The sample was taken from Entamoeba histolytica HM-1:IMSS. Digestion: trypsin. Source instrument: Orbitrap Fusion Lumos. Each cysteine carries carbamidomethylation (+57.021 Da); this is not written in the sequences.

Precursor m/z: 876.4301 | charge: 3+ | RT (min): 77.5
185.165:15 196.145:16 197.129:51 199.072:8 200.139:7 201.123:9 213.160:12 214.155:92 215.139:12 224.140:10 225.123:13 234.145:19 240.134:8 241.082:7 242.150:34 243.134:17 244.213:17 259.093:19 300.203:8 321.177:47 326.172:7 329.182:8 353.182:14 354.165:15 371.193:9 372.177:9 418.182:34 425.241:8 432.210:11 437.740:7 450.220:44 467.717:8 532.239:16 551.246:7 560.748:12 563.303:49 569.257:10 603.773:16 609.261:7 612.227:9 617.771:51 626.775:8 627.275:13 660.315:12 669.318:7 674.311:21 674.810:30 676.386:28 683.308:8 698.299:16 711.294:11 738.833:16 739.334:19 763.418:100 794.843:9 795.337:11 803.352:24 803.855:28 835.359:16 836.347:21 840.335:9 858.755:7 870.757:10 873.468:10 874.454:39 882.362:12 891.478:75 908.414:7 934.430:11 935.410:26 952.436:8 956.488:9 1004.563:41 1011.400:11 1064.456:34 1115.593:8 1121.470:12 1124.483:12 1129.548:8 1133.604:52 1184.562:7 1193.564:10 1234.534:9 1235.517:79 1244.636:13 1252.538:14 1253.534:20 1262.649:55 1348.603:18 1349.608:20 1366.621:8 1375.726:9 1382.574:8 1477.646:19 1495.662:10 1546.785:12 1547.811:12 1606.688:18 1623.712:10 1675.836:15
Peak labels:
201.123  int(SL)
214.155  a2
215.139  int(IE-CO)
224.140  b2-H2O
225.123  b2-NH3
234.145  y2
241.082  int(EE-H2O)
242.150  b2
243.134  int(IE)
259.093  int(EE)
321.177  y3
329.182  int(IQS)
353.182  b3-H2O
354.165  b3-NH3
371.193  b3
372.177  int(IEE)
418.182  b7-H2O 2+
432.210  y4-H2O
450.220  y4
467.717  b8-H2O 2+
532.239  b9-H2O 2+
560.748  b10-H2O 2+
563.303  y5
569.257  b5-H2O
617.771  b11-H2O 2+
626.775  b11 2+
674.311  b12-H2O 2+
674.810  b12-NH3 2+
676.386  y6
698.299  b6-H2O
738.833  b13-H2O 2+
739.334  b13-H2O 2+ M+1
763.418  y7
803.352  b14-H2O 2+
803.855  b14-H2O 2+ M+1
835.359  b7-H2O
836.347  b7-NH3
870.757  precursor-NH3 3+
873.468  y8-H2O
874.454  y8-NH3
891.478  y8
934.430  b8-H2O
935.410  b8-NH3
952.436  b8
956.488  y17 2+
1004.563  y9
1064.456  b9-NH3
1115.593  y10-H2O
1121.470  b10-NH3
1133.604  y10
1184.562  y21-H2O 2+
1193.564  y21 2+
1234.534  b11-H2O
1235.517  b11-NH3
1244.636  y11-H2O
1252.538  b11
1253.534  b11 M+1
1262.649  y11
1348.603  b12-NH3
1349.608  b12-NH3 M+1
1375.726  y12
1477.646  b13-NH3
1546.785  y14
1606.688  b14-NH3
1623.712  b14
1675.836  y15
Rank 1: QIESEEHVEGNIEEIQSLLESSK
Probability: 99%
Mods: none
Formula: C110H179N29O45
Calculated mass: 2626.2610 Da
Precursor mass error: +2.8 ppm
Matched intensity: 80%
Bond coverage: 16 of 22
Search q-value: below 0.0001
Taxon: Entamoeba histolytica